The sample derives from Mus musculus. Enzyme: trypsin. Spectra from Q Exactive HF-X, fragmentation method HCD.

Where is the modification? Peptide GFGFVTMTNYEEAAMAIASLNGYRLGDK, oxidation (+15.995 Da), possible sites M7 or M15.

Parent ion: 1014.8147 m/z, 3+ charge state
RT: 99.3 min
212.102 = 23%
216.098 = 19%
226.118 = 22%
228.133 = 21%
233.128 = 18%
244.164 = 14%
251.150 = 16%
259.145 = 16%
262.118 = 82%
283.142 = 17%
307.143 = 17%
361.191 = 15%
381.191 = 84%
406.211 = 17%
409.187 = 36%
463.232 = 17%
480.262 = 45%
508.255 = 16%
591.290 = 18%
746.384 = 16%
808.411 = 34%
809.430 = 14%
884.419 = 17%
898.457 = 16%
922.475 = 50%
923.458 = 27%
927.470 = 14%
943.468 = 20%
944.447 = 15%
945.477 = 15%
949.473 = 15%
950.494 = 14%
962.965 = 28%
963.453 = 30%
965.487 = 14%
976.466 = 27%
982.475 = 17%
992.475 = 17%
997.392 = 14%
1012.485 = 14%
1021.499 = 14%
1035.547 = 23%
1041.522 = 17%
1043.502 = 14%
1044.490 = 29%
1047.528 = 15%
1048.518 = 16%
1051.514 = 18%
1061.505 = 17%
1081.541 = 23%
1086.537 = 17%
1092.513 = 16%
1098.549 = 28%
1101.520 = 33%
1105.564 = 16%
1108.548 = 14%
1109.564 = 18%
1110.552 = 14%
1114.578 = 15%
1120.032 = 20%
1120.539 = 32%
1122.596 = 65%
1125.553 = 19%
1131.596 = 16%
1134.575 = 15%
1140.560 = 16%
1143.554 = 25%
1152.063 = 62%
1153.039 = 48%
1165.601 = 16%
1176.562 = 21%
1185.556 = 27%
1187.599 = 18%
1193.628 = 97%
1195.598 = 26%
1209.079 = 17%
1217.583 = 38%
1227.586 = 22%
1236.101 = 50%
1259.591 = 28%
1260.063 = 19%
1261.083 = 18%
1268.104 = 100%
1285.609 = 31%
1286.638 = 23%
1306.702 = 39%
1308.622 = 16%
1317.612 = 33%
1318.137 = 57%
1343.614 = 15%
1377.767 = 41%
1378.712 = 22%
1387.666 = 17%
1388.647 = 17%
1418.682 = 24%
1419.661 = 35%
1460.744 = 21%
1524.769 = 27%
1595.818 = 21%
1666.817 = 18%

Ion(s) y19++ at 1044.490, y20++ at 1101.520 and y21++ at 1152.063: match for M15, no match for M7. Site assignment: M15 (GFGFVTMTNYEEAAM[Oxidation]AIASLNGYRLGDK).

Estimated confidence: very high
Labelled peaks: y23++ = 1268.104, y11 = 1193.628, a4 = 381.191, b3 = 262.118, y10 = 1122.596, y21++ = 1152.063, y23-CH4SO++ = 1236.101, y8 = 922.475, a5 = 480.262, y13 = 1377.767, y12 = 1306.702, y22++ = 1217.583, b4 = 409.187, y26++ = 1419.661, y20++ = 1101.520, y24++ = 1317.612, y19++ = 1044.490, y18++ = 962.965, y23-NH3++ = 1259.591, y14 = 1524.769, y21-NH3++ = 1143.554, y9 = 1035.547, y15 = 1595.818, b6-H2O = 591.290, y26-CH4SO++ = 1387.666, y22-NH3++ = 1209.079, y17++ = 898.457, b5 = 508.255, y20-H2O++ = 1092.513, y24-H2O++ = 1308.622, y10-NH3 = 1105.564